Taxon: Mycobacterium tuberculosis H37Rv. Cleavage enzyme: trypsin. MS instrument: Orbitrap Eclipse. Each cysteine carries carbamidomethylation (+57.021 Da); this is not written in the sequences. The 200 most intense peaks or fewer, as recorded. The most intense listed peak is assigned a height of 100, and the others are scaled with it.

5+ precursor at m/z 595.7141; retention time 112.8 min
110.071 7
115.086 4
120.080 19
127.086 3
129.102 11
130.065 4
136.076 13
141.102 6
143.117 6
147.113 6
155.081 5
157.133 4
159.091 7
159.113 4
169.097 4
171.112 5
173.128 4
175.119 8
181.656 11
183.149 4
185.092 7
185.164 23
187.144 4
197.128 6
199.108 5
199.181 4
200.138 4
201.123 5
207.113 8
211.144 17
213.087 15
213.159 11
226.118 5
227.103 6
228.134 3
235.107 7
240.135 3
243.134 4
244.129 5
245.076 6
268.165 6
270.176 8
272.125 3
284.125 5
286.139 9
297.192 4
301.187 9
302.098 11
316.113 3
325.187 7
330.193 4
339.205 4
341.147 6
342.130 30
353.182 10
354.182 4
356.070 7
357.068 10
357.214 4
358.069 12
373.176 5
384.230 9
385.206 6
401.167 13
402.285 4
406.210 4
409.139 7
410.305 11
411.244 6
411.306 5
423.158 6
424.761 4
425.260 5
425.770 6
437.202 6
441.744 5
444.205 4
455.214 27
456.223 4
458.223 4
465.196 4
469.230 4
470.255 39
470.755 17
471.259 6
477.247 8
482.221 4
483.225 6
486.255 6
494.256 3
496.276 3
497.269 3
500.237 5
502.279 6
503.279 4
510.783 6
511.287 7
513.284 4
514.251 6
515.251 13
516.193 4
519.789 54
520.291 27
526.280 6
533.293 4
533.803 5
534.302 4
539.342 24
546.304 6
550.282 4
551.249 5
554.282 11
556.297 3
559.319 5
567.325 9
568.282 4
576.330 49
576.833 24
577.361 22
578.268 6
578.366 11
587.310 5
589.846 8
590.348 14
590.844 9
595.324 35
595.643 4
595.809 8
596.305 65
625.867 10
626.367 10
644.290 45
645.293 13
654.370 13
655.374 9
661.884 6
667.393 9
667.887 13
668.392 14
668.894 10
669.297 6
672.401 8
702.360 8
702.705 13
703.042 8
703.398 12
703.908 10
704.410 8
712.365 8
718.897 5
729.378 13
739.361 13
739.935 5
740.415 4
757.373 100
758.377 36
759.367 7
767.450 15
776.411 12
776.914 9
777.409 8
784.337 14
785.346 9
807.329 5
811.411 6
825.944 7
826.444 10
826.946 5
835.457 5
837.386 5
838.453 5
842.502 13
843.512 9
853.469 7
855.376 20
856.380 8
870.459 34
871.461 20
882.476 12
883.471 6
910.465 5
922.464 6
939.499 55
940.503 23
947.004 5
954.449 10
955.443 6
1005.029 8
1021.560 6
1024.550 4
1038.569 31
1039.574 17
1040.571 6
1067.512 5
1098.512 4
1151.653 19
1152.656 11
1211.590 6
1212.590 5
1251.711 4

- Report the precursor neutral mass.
  2973.534 Da, obtained as 5 × (m/z − 1.00728).

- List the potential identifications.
  KDEAAEIIPDELVDDAVIVGDIDHVRK, probability 0.99

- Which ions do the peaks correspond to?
  - 110.071: imm H
- 129.102: y1-H2O
- 143.117: int AV-CO
- 147.113: y1
- 171.112: int AV
- 183.149: int IP-CO
- 185.092: int PD-CO
- 185.164: int LV-CO
- 211.144: int IP
- 213.087: int PD
- 213.159: int LV
- 226.118: b2-H2O
- 227.103: b2-NH3
- 243.134: int EI
- 244.129: b2
- 245.076: int DE
- 270.176: y4++
- 272.125: int EAA
- 286.139: int DAV
- 302.098: int DDA
- 316.113: int DEA
- 342.130: int PDE
- 373.176: b3
- 384.230: y6++
- 385.206: int AAEI
- 401.167: int EAAE
- 402.285: y3
- 441.744: y7++
- 444.205: b4
- 455.214: int IPDE
- 470.255: y8++
- 470.755: y8++ 13C
- 471.259: y8++ 13C2
- 510.783: y9-H2O++
- 511.287: y9-H2O++ 13C
- 515.251: b5
- 519.789: y9++
- 520.291: y9++ 13C
- 539.342: y4
- 554.282: int PDELV
- 567.325: y10-H2O++
- 576.330: y10++
- 576.833: y10++ 13C
- 625.867: y11++
- 626.367: y11++ 13C
- 644.290: b6
- 645.293: b6 13C
- 654.370: y5
- 655.374: y5 13C
- 712.365: b13++
- 718.897: y13++
- 729.378: a7
- 739.361: b7-H2O
- 757.373: b7
- 758.377: b7 13C
- 767.450: y6
- 776.411: y14++
- 776.914: y14++ 13C
- 825.944: y15++
- 826.444: y15++ 13C
- 826.946: y15++ 13C2
- 870.459: b8
- 871.461: b8 13C
- 882.476: y7
- 939.499: y8
- 940.503: y8 13C
- 947.004: y17++
- 1038.569: y9
- 1039.574: y9 13C
- 1040.571: y9 13C2
- 1151.653: y10
- 1152.656: y10 13C
- 1211.590: b11
- 1212.590: b11 13C